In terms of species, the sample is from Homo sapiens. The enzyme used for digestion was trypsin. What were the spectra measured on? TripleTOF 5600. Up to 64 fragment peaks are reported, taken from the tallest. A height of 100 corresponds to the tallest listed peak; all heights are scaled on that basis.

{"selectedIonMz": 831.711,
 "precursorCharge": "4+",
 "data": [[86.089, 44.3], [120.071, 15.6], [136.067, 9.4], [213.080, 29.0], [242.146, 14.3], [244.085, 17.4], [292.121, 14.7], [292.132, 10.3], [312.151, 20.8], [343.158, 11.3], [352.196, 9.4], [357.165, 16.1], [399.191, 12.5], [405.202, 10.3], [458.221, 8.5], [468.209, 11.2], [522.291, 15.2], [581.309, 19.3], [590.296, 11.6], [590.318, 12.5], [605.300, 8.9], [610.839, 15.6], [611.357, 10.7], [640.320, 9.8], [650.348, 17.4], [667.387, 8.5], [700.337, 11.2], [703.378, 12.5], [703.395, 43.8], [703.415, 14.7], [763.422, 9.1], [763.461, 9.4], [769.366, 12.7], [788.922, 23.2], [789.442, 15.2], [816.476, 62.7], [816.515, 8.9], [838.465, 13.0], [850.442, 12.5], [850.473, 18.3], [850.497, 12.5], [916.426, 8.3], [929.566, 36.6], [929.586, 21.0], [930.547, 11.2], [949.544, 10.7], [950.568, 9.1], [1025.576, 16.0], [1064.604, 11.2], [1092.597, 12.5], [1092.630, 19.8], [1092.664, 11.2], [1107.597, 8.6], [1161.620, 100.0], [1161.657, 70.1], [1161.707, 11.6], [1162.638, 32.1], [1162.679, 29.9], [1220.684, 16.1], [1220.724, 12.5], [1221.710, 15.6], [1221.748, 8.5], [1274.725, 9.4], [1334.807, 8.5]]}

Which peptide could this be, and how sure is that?
LPINHQIIYQLQDVFNLLPDVSLQEFVK (confidence 0.99)

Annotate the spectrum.
522.291: y4 | 650.348: y5 | 763.422: y6 | 850.473: y7 | 949.544: y8 | 1161.620: y10 | 581.309: y10 2+ | 703.395: b6 | 352.196: b6 2+ | 816.476: b7 | 929.566: b8 | 1092.630: b9 | 1220.684: b10 | 610.839: b10 2+ | 667.387: b11 2+ | 788.922: b13 2+ | 838.465: b14 2+ | 1025.576: b17 2+ | 1107.597: y19-H2O 2+ | 292.132: internal-YQ | 399.191: internal-PDVS

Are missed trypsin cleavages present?
Count: 0.

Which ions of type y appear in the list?
y4, y5, y6, y7, y8 and y10.